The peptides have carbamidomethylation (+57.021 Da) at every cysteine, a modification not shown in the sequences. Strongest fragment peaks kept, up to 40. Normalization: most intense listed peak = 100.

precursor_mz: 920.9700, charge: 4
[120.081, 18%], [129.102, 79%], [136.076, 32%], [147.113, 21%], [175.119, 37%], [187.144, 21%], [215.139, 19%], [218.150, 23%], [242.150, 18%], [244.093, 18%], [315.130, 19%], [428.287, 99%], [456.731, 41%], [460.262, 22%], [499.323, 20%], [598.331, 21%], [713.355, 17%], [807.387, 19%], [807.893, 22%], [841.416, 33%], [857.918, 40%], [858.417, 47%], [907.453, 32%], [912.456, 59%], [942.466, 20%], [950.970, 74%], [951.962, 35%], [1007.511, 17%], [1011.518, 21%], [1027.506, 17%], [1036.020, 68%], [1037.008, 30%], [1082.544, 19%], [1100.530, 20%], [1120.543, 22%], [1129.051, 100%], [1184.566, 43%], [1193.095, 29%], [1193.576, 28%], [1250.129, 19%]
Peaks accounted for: 175.119: y1, 460.262: y3, 807.387: y14++, 857.918: y15++, 907.453: y16++, 950.970: y17++, 1007.511: y18++, 1036.020: y19++, 1100.530: y20++, 1129.051: y21++, 1193.095: y22++, 598.331: b5, 713.355: b6, 841.416: b7, 912.456: b8, 456.731: b8++, 1011.518: b9, 942.466: y8-H2O, 1027.506: y19-NH3++, 1120.543: y21-NH3++, 1184.566: y22-NH3++, 120.081: b2-H2O++, 187.144: TL-CO internal, 215.139: TL internal, 242.150: LQ internal, 244.093: DQ internal, 315.130: DQA internal, 807.893: y14++ isotope, 858.417: y15++ isotope
Putative peptide: KQQNVDQAVATLQGEGLSVTGTVCHVGKAEDRER
Probability: 99%
Share of listed intensity explained: 70%; Bond coverage: 16 of 33; Measured neutral mass: 3679.851 Da; Residues whose order the peaks leave open: K1-V5, A10-L12, G21-D31, R32-E33

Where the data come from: Taxon: Homo sapiens. Experimental condition: material: fibroblast cells; treatment: interleukin 1-beta; extract: nuclear protein fraction; method: data-dependent LC-MS/MS, Q Exactive, label-free. Protein digestion was performed with trypsin. Method used for fragmentation: HCD.